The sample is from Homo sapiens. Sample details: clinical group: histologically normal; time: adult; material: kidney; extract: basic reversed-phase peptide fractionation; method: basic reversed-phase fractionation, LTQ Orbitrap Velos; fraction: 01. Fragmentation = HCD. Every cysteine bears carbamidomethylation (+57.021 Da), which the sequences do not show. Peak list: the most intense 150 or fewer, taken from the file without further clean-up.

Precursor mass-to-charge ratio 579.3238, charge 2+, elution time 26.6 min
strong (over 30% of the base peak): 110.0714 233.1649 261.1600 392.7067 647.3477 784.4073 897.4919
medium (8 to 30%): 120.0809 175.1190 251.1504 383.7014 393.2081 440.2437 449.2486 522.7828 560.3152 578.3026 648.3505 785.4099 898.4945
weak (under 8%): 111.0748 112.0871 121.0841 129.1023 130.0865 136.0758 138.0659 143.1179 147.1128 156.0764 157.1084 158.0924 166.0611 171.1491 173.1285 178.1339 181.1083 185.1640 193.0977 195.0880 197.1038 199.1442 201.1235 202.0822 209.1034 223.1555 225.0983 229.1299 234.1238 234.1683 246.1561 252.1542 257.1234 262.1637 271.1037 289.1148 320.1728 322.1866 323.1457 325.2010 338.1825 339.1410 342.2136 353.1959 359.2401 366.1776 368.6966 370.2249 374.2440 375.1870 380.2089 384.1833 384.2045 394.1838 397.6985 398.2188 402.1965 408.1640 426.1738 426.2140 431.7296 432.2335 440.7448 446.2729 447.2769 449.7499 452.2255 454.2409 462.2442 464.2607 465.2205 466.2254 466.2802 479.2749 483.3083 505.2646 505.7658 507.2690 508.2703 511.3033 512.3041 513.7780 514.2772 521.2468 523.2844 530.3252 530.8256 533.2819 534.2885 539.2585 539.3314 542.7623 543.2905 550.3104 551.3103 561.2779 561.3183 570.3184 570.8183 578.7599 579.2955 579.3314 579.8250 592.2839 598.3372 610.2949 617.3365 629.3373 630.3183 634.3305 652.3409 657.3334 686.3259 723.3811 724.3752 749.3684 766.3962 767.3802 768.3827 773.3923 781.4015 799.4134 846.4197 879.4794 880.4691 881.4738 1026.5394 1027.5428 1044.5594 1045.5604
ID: IFLHSNSIAR (90%)
PTMs: none; Elemental formula: C52H84N16O14; Monoisotopic mass: 1156.6353 Da; Explained intensity: 87%; Bonds covered: 9 of 9; Protein's organism: Homo sapiens; Neutral mass: 1156.633 Da; Order taken from the database: none
Assignments:
ion	m/z
Imm-H	110.0714
Imm-H isotope	111.0748
Imm-R-NH3	112.0871
Imm-F	120.0809
Imm-F isotope	121.0841
y1-H2O	157.1084
y1-NH3	158.0924
internal SI-CO	173.1285
y1	175.1190
internal HS-CO	197.1038
internal SI	201.1235
internal SN	202.0822
internal LH-CO	223.1555
internal HS	225.0983
y2-NH3	229.1299
a2	233.1649
a2 isotope	234.1683
y2	246.1561
internal LH	251.1504
internal LH isotope	252.1542
b2	261.1600
b2 isotope	262.1637
internal SNS-H2O	271.1037
internal SNS	289.1148
internal LHS-H2O	320.1728
internal LHS	338.1825
internal HSN	339.1410
y3-NH3	342.2136
y3	359.2401
b3	374.2440
y7-H2O++	383.7014
y7-H2O++ isotope	384.2045
y7++	392.7067
y7++ isotope	393.2081
internal FLH	398.2188
internal SNSI	402.1965
internal HSNS	426.1738
y8-H2O++	440.2437
y8-H2O++ isotope	440.7448
y4	446.2729
y4 isotope	447.2769
y8++	449.2486
y8++ isotope	449.7499
internal LHSN	452.2255
a4	483.3083
b4	511.3033
b4 isotope	512.3041
y9-H2O++	513.7780
y9-H2O++ isotope	514.2772
y9++	522.7828
y9++ isotope	523.2844
y5-NH3	543.2905
y5	560.3152
y5 isotope	561.3183
precursor-H2O++	570.3184
precursor-H2O++ isotope	570.8183
b5	598.3372
y6-H2O	629.3373
y6-NH3	630.3183
y6	647.3477
y6 isotope	648.3505
y7-H2O	766.3962
y7-NH3	767.3802
y7-NH3 isotope	768.3827
b7-H2O	781.4015
y7	784.4073
y7 isotope	785.4099
b7	799.4134
y8-H2O	879.4794
y8-NH3	880.4691
y8-NH3 isotope	881.4738
y8	897.4919
y8 isotope	898.4945
y9-H2O	1026.5394
y9-H2O isotope	1027.5428
y9	1044.5594
y9 isotope	1045.5604